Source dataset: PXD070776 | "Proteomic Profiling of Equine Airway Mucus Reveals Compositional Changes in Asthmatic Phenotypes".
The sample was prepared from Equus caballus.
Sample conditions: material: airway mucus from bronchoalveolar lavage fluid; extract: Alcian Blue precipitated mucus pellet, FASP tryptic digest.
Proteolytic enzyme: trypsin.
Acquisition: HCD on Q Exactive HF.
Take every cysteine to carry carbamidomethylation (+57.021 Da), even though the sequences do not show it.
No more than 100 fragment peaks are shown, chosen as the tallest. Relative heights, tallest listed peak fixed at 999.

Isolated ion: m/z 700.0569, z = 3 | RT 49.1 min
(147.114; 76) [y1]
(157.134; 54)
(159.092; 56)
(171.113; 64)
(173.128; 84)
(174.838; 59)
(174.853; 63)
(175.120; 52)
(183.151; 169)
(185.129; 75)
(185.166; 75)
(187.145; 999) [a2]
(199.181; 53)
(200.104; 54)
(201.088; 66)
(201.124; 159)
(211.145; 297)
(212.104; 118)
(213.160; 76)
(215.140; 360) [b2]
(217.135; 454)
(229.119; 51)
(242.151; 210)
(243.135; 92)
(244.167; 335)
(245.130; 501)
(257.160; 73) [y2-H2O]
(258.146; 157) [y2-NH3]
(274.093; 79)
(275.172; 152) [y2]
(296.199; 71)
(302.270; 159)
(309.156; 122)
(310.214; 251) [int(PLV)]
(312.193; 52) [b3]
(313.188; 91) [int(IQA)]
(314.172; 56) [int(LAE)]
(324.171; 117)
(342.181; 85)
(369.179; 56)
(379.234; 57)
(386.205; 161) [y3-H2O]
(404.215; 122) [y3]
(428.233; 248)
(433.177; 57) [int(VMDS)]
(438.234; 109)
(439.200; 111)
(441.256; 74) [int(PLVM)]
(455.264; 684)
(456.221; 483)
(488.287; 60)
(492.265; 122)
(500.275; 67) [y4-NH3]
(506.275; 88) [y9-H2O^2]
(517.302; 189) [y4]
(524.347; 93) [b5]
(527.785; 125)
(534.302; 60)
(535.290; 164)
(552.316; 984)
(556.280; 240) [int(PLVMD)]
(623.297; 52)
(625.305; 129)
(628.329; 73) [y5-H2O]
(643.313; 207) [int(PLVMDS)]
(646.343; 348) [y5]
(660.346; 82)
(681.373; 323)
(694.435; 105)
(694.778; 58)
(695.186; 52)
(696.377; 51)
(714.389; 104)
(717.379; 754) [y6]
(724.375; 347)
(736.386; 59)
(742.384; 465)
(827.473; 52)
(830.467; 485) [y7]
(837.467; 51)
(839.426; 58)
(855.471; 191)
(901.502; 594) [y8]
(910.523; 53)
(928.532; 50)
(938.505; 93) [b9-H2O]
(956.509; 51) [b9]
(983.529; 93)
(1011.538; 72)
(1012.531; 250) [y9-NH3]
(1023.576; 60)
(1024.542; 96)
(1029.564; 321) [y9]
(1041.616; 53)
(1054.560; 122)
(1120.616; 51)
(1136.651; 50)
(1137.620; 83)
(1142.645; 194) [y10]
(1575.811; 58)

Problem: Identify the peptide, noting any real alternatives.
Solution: TLPLVMDSVIQALAELEQK
Match probability: 99%
Close rivals: n/a

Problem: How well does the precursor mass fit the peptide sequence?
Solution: m/z calculated: 700.0537. Resulting error: +4.6 ppm.

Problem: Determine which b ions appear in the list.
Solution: b2, b3, b5 and b9.